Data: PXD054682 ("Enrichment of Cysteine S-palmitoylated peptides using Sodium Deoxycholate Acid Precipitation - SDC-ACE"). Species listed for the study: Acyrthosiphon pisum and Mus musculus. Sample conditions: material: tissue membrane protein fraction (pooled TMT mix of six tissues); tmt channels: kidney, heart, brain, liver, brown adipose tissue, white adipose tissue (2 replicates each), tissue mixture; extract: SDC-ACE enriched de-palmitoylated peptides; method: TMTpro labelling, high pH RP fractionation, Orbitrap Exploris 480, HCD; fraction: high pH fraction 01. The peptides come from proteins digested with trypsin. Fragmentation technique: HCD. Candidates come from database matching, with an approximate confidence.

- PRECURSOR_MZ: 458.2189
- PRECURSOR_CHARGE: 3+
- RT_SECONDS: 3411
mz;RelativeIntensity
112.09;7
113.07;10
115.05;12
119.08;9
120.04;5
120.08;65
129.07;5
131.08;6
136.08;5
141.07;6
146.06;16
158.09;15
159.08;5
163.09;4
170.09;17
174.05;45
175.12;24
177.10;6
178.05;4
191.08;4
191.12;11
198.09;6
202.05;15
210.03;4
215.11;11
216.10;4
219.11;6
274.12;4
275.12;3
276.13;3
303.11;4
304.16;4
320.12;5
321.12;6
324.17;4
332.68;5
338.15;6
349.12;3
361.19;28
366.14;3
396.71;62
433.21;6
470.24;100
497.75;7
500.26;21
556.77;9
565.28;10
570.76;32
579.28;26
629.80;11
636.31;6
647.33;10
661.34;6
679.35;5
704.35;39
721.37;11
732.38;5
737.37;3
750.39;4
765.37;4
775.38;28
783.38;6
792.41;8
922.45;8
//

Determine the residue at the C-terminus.
The residue is arginine (R).

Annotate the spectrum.
Imm-R-NH3	112.09
b2	115.05
Imm-F	120.08
internal-AG	129.07
internal-GT-CO	131.08
internal-GT-H2O	141.07
y1-NH3	158.09
internal-GT	159.08
y1	175.12
internal-FA-CO	191.12
b3-H2O	198.09
b3	216.10
internal-FA	219.11
internal-FAG	276.13
y2	304.16
internal-TW(diox)	320.12
y5-NH3^2+	324.17
y5^2+	332.68
internal-W(diox)F-CO	338.15
y6^2+	361.19
internal-W(diox)F	366.14
y7^2+	396.71
y8^2+	470.24
y4-NH3	500.26
y9-NH3^2+	570.76
y9^2+	579.28
y10^2+	629.80
y5-NH3	647.33
y6-NH3	704.35
y6	721.37
y7-NH3	775.38
y7	792.41
y8-NH3	922.45

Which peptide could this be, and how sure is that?
GGTW(diox)FAGFGRER
Match confidence: 90%

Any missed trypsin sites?
Missed cleavage count: 1; located after R10.

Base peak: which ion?
The annotation at m/z 470.24 is y8^2+, which stands for the last 8 residues (FAGFGRER), charge 2+.

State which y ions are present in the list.
y1, y2, y5, y6, y7, y8, y9 and y10.